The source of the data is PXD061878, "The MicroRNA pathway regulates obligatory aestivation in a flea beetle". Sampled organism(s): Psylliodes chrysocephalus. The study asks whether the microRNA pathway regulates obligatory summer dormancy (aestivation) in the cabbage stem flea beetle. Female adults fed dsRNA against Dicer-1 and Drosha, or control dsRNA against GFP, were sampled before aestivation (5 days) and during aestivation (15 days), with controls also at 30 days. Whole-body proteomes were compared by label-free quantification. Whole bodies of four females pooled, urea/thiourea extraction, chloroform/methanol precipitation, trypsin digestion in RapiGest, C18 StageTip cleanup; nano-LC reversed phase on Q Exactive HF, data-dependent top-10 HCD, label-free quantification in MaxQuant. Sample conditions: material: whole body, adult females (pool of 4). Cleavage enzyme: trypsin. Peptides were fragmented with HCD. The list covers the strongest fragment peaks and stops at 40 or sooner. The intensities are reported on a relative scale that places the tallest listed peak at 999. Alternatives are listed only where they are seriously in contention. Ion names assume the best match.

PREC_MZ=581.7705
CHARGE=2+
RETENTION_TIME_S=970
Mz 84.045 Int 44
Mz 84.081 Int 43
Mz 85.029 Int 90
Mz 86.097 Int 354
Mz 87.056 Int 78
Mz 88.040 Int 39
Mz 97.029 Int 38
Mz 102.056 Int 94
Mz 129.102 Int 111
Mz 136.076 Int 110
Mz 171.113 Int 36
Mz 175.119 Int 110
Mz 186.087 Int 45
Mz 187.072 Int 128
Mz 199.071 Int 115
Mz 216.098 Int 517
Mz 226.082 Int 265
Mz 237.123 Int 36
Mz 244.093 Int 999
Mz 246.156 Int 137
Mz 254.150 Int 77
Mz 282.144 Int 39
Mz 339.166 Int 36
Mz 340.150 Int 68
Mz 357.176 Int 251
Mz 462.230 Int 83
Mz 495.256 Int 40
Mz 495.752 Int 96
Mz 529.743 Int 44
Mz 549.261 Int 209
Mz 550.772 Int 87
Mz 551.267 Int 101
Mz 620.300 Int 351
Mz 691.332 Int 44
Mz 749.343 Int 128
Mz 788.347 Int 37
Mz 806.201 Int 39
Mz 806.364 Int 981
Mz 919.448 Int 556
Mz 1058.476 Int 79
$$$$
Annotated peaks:
* 175.119 = y_1
* 246.156 = y_2
* 462.230 = y_4
* 549.261 = y_5
* 620.300 = y_6
* 749.343 = y_7
* 806.364 = y_8
* 919.448 = y_9
* 244.093 = b_2
* 357.176 = b_3
* 788.347 = b_8
* 226.082 = b_2-18
* 339.166 = b_3-18
* 340.150 = b_3-17
* 87.056 = a_1
* 216.098 = a_2
* 171.113 = LG internal
* 187.072 = GE internal
* 84.045 = imm(E-18)
* 86.097 = imm(L/I)
* 102.056 = imm(E)
Peptide: NELGEASSEAR (99%)
PTMs: none; Elemental formula: C45H75N15O21; Cleavages seen: 9 of 10; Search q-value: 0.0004; Protein: Obscurin (PSYICH_LOCUS8494, A0A9P0GFX6); Position in protein: 2318-2328; Measured neutral mass: 1161.526 Da